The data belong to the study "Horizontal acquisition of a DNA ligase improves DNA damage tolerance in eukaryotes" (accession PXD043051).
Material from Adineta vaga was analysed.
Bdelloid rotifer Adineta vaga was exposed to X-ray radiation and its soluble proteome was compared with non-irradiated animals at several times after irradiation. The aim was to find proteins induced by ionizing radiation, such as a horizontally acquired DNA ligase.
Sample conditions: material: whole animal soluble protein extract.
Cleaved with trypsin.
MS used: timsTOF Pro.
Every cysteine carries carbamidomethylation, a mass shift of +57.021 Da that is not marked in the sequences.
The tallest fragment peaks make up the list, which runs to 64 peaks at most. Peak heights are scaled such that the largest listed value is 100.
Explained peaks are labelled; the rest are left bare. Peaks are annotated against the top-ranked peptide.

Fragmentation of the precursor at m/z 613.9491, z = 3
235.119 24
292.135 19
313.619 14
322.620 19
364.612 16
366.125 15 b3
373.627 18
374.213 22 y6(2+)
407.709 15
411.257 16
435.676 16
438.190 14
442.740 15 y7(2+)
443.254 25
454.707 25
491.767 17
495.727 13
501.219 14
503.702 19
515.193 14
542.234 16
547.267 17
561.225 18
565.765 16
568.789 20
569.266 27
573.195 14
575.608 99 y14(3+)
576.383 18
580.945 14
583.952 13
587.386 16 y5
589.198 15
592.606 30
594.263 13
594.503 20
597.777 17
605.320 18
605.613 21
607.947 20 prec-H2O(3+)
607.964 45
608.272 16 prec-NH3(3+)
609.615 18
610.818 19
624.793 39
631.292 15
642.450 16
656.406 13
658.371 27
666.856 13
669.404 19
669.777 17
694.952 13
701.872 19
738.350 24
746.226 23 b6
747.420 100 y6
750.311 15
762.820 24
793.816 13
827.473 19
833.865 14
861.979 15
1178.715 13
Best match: DSYNIDIPHCISVLR with a calcium ion in place of two protons (+37.947 Da); the site is not settled (very weak, 35%)
Precursor neutral mass: 1838.825 Da